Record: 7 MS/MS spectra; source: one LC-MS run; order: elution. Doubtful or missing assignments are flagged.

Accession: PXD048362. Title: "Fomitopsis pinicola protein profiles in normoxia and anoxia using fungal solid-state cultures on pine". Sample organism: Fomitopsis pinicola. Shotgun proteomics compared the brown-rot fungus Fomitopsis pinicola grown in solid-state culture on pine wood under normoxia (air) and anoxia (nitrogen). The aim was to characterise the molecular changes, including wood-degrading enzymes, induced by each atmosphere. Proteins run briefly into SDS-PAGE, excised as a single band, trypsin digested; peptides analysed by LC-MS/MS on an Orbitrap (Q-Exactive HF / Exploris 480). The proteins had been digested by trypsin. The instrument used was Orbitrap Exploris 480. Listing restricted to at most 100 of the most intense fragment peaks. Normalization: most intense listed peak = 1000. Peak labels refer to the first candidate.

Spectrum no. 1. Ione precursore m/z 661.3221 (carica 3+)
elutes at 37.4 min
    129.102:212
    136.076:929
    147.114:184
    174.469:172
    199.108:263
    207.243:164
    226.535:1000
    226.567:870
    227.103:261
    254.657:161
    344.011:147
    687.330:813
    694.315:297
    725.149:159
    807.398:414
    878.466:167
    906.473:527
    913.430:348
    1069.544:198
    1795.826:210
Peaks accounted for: y1 (147.114); y6 (687.330); y8 (913.430); b6 (694.315); b7 (807.398); b8 (906.473); b9 (1069.544); y1-H2O (129.102); int. PE-CO (199.108); int. PE (227.103); imm. Y (136.076)
Top candidate: LAQEHDLVYPEPADEQK [very likely]
Modified residues: none | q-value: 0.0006 | Order taken from the database: L1-D6, P10-E11, P12-Q16

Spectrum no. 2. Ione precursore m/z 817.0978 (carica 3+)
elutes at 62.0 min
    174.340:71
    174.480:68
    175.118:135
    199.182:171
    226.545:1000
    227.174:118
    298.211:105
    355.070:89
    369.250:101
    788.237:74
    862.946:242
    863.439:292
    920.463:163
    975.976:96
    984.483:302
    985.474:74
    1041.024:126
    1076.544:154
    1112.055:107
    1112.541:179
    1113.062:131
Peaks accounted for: y1 (175.118); y15++ (862.946); y17++ (984.483); y18++ (1041.024); y19++ (1076.544); y20++ (1112.055); b2 (227.174); b3 (298.211); b4 (369.250); y17-NH3++ (975.976); a2 (199.182)
Top candidate: IIAAIENPNDVC(+57.02)VISARPFGHR [very likely]
Modified residues: carbamidomethylation on C12 | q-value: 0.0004 | Order taken from the database: E6-N7, P8-H21

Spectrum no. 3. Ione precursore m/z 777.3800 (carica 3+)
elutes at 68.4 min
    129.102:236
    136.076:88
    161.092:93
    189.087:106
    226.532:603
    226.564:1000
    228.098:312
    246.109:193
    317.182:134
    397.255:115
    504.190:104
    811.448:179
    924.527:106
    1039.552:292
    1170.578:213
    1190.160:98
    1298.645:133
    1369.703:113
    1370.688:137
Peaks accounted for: y3 (397.255); y8 (811.448); y9 (924.527); y10 (1039.552); y11 (1170.578); y12 (1298.645); y13 (1369.703); b2 (189.087); b3 (246.109); y1-H2O (129.102); b3-H2O (228.098); a2 (161.092)
Top candidate: STGVSDVSDIAQMDLSANAAHLK [very likely]
Modified residues: none | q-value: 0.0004 | Order taken from the database: S1-T2, V4-I10, S16-A20, H21-K23

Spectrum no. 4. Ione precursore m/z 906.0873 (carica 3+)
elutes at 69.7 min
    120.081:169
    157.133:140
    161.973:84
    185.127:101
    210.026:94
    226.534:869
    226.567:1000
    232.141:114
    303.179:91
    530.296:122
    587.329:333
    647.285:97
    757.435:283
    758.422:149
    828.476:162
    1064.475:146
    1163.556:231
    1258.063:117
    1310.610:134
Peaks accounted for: y2 (232.141); y3 (303.179); y5 (530.296); y6 (587.329); y8 (757.435); y9 (828.476); b2 (185.127); b9 (1064.475); b10 (1163.556); b11 (1310.610); y23-NH3++ (1258.063); a2 (157.133); imm. F (120.081)
Top candidate: ALADYRENMVFSDNDM(+15.99)AGIGNIAGR [very likely]
Modified residues: oxidation on M16 | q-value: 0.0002 | Order taken from the database: A1-L2, A3-M9, S12-M16, G18-I19, N21-I22, G24-R25

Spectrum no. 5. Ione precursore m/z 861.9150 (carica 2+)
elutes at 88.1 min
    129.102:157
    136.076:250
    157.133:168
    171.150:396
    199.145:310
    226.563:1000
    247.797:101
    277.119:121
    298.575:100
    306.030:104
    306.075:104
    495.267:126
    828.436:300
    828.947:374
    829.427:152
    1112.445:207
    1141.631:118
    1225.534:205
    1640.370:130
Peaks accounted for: y9 (1112.445); y10 (1225.534); b2 (199.145); y1-H2O (129.102); a2 (171.150)
Top candidate: VVEGILDGWDDTFEK [toss-up]

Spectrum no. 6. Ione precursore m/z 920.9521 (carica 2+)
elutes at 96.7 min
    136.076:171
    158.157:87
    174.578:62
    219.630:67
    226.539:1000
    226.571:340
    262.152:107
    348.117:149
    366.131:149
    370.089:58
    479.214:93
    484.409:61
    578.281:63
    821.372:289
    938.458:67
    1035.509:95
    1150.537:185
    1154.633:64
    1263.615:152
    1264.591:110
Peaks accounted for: y2 (262.152); y7 (821.372); y9 (1035.509); y10 (1150.537); y11 (1263.615); b3 (366.131); b4 (479.214); b5 (578.281); b3-H2O (348.117); imm. Y (136.076)
Top candidate: DSYLVLDTLPAEFDSR [very likely]
Modified residues: none | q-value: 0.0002 | Order taken from the database: D1-Y3, T8-L9, P10-D14, S15-R16

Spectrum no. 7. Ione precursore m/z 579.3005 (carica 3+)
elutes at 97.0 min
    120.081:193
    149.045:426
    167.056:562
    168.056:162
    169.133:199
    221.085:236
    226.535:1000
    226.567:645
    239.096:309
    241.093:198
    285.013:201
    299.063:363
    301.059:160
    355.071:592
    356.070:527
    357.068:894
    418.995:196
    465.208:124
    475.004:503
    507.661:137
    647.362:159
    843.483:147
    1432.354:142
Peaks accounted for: y6 (647.362); y8 (843.483); imm. F (120.081)
Top candidate: WGPYFIEPVLAGMQK [toss-up]